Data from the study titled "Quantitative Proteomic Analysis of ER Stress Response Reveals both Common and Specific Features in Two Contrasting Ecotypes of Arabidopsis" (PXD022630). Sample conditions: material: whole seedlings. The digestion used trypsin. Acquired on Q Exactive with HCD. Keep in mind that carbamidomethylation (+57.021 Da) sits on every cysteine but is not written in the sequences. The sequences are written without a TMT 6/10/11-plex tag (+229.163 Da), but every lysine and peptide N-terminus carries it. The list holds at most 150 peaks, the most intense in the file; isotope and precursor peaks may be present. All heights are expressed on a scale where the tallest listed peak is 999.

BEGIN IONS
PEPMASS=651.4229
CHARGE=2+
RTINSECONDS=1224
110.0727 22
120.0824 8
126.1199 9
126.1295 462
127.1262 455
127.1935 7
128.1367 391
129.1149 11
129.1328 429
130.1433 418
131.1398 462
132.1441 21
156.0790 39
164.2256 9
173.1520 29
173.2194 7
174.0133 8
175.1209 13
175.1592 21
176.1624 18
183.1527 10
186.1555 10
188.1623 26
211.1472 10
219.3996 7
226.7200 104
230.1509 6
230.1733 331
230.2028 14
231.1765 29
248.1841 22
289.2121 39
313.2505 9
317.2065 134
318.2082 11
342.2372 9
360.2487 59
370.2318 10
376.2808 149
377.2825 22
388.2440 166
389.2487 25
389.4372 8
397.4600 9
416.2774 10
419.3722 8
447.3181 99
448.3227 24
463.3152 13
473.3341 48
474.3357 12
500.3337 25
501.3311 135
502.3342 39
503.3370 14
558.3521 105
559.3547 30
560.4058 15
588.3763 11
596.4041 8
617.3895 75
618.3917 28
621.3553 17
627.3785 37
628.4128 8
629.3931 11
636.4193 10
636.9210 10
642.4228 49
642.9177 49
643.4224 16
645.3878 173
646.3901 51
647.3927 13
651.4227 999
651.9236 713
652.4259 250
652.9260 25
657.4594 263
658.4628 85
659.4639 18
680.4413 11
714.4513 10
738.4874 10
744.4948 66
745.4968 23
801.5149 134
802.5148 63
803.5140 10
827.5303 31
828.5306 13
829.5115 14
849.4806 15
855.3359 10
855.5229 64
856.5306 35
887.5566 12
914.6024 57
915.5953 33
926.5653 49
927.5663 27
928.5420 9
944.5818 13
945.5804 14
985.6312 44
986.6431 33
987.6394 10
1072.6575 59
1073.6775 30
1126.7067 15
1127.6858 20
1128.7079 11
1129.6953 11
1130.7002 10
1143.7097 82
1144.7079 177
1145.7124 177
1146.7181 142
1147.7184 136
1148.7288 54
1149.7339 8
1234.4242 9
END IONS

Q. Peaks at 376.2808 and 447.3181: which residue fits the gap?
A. The residue matching the gap of 71.0373 is alanine (A), residue mass 71.0371.

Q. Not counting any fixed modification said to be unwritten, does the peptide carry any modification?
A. Negative.

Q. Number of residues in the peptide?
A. A total of 9 residues.

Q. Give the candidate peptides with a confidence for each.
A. SALGSPLAK
Assignment confidence: high, 99%
Also possible: -

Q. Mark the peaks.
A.
mz,ion
126.1199,reporter
126.1295,reporter
127.1262,reporter
128.1367,reporter
129.1328,reporter
130.1433,reporter
131.1398,reporter
132.1441,reporter iso1
183.1527,internal PL-CO
211.1472,internal PL
230.1733,whole tag
231.1765,whole tag iso1
289.2121,a1+
317.2065,b1+
318.2082,b1+ iso1
360.2487,a2+
370.2318,b2-H2O+
376.2808,y1+
377.2825,y1+ iso1
388.2440,b2+
389.2487,b2+ iso1
447.3181,y2+
448.3227,y2+ iso1
473.3341,a3+
474.3357,a3+ iso1
501.3311,b3+
502.3342,b3+ iso1
503.3370,b3+ iso2
558.3521,b4+
559.3547,b4+ iso1
560.4058,y3+
617.3895,a5+
618.3917,a5+ iso1
627.3785,b5-H2O+
642.4228,precursor-H2O++
642.9177,precursor-NH3++
643.4224,precursor-NH3++ iso1
645.3878,b5+
646.3901,b5+ iso1
647.3927,b5+ iso2
651.4227,precursor++
651.9236,precursor++ iso1
652.4259,precursor++ iso2
652.9260,precursor++ iso3
657.4594,y4+
658.4628,y4+ iso1
659.4639,y4+ iso2
744.4948,y5+
745.4968,y5+ iso1
801.5149,y6+
802.5148,y6+ iso1
803.5140,y6+ iso2
827.5303,a7+
828.5306,a7+ iso1
855.5229,b7+
856.5306,b7+ iso1
914.6024,y7+
915.5953,y7+ iso1
926.5653,b8+
927.5663,b8+ iso1
985.6312,y8+
986.6431,y8+ iso1
987.6394,y8+ iso2

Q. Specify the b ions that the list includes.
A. b1, b2, b3, b4, b5, b7 and b8.

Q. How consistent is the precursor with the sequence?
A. Theory gives m/z 651.4133; the error is then +14.7 ppm.